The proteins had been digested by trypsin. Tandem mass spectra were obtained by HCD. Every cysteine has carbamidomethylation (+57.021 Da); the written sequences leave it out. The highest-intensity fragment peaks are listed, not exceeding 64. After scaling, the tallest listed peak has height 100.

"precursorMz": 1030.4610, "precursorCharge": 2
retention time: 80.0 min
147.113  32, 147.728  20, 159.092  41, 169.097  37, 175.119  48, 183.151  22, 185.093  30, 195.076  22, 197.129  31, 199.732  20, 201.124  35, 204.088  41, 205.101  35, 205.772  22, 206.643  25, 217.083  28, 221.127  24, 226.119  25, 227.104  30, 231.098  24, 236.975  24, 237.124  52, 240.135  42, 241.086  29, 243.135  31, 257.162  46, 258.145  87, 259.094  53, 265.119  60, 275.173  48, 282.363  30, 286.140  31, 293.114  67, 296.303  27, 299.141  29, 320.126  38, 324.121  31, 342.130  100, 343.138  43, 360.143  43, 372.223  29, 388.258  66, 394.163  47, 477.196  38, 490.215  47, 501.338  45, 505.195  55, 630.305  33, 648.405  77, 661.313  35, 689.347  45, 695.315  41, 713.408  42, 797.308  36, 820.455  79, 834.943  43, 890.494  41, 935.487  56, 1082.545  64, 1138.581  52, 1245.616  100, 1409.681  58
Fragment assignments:
y1: 147.113
y2: 275.173
y3: 388.258
y4: 501.338
y5: 648.405
y7: 820.455
y8: 935.487
y9: 1082.545
y10: 1245.616
b2: 259.094
b3: 360.143
y2-H2O: 257.162
y2-NH3: 258.145
b2-H2O: 241.086
b3-H2O: 342.130
b4-H2O: 505.195
b6-H2O: 797.308
a2: 231.098
internal FDG: 320.126
internal ETY: 394.163
Peptide: EETYEYYFDGDFLIQK [very high, 99%]
Mods: none | Molecular formula: C97H130N18O32 | Theoretical neutral mass: 2058.9099 Da | Bonds covered: 11 of 15 | Precursor neutral mass: 2058.907 Da | Residues whose order the peaks leave open: Y4-Y6, G10-D11